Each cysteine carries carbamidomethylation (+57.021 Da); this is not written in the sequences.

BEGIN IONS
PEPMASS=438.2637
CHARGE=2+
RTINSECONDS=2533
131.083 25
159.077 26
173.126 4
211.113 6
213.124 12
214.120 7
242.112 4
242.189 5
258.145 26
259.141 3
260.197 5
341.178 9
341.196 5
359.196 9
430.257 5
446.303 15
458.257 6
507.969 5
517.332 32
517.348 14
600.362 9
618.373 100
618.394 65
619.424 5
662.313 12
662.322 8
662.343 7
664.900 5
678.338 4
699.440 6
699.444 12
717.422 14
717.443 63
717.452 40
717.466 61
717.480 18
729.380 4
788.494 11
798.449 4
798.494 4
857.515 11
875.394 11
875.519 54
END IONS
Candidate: SAVTASVLK, 0.99
Precursor error: +0.5 ppm
Explained intensity: 50%
Taxon: Fasciola hepatica
Precursor neutral mass: 874.513 Da
Stretches of unproven order: S6-V7, L8-K9
Peaks accounted for:
131.083: a2
159.077: b2
242.189: y2-H2O
258.145: b3
260.197: y2
341.178: b4-H2O
359.196: b4
446.303: y4
517.332: y5
600.362: y6-H2O
618.373: y6
699.440: y7-H2O
717.452: y7
788.494: y8
875.519: prec

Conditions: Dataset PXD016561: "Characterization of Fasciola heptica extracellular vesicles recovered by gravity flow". Derived from Fasciola hepatica. Experimental condition: material: extracellular vesicles from excretory-secretory products; time: adult stage, 5 h culture; extract: gravity flow dialysis isolation. Proteins were proteolysed with trypsin.